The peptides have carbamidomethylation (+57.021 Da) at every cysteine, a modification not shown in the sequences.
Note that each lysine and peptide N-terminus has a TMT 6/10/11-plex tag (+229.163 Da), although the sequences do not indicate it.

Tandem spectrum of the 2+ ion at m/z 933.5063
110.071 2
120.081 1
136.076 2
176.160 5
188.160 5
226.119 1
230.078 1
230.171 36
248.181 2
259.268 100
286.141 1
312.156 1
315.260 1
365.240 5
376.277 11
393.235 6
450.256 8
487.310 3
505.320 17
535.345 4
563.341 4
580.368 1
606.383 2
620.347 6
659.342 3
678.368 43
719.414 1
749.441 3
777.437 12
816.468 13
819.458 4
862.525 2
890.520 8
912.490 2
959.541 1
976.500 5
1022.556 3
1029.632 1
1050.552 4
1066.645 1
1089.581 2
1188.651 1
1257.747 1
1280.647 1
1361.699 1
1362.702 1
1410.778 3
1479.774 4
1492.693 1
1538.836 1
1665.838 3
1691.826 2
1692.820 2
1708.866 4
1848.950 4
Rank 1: YGLDVLCPVDEK (confident)
PTMs: only the fixed ones | Elemental formula: C78[13C]8H138N16[15N]2O25S | Theoretical neutral mass: 1865.0010 Da | Precursor mass error: -1.6 ppm | Intensity explained: 56% | Bond coverage: 11 of 11 | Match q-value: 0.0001 | Protein: Isoleucine--tRNA ligase (ileS, Q45477) | Position in protein: 340-351 | Precursor neutral mass: 1864.998 Da | Order not fixed by the main ion series: none
Fragment matches: 136.076 imm. Y; 230.171 cleaved tag; 286.141 int. GLD; 312.156 int. PVD; 365.240 a1; 376.277 y1; 393.235 b1; 450.256 b2; 487.310 y2-H2O; 505.320 y2; 535.345 a3; 563.341 b3; 620.347 y3; 678.368 b4; 719.414 y4; 749.441 a5; 777.437 b5; 816.468 y5; 862.525 a6; 890.520 b6; 976.500 y6; 1022.556 a7; 1050.552 b7; 1089.581 y7; 1188.651 y8; 1361.699 b10; 1362.702 b10 M+1

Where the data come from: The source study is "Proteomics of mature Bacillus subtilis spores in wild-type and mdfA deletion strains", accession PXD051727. The biological source of the sample is Bacillus subtilis PY79. Sample conditions: strain: PY79; material: mature spores; extract: high pH reversed-phase peptide fraction; fraction: 3. Digestion of the proteins employed trypsin. The instrument in this experiment was Orbitrap Fusion.